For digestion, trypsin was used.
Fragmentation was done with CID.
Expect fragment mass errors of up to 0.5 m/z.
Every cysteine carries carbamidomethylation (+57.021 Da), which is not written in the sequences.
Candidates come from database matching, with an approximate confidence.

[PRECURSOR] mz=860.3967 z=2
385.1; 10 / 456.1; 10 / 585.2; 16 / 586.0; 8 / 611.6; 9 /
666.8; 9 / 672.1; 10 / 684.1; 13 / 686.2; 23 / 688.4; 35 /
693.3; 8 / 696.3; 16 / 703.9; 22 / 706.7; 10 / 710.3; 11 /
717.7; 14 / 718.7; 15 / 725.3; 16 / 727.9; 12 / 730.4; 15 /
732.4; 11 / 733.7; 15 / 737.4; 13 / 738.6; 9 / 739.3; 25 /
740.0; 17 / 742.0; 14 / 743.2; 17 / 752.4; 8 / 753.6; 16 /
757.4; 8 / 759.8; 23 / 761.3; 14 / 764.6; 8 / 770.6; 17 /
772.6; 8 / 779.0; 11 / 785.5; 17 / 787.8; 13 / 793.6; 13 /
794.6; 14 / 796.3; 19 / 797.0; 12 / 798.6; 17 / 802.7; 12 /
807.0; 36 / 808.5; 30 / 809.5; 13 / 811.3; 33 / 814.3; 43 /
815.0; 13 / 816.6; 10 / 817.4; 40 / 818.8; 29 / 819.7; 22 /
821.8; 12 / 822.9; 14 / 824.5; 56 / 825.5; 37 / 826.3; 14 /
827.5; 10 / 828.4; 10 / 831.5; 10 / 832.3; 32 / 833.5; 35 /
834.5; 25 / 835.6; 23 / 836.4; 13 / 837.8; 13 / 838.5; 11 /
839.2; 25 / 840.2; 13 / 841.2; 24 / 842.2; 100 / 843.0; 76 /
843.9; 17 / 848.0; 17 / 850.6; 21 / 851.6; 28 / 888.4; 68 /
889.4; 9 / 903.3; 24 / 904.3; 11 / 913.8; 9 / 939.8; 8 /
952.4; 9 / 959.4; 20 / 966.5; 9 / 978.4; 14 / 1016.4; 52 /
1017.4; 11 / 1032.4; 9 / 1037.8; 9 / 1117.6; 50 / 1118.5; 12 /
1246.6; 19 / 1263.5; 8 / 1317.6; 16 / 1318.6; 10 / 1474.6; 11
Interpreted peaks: 688.4 = y6, 817.4 = y7, 888.4 = y8, 959.4 = y9, 1016.4 = y10, 1117.6 = y11, 1246.6 = y12, 1317.6 = y13, 739.3 = y14^2, 761.3 = b7, 832.3 = b8, 1032.4 = b10, 1474.6 = b14, 385.1 = b3-18, 456.1 = b4-18, 585.2 = b5-18, 686.2 = b6-18, 743.2 = b7-18, 814.3 = b8-18, 851.6 = parent-18^2, 586.0 = b5-18 13C, 889.4 = y8 13C, 1017.4 = y10 13C, 1118.5 = y11 13C, 1318.6 = y13 13C
Call: ELCAETGAAEDDVLAR, 0.99
PTMs: only the fixed ones
Mass error: +0.4 ppm
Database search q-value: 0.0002
Neutral mass: 1718.779 Da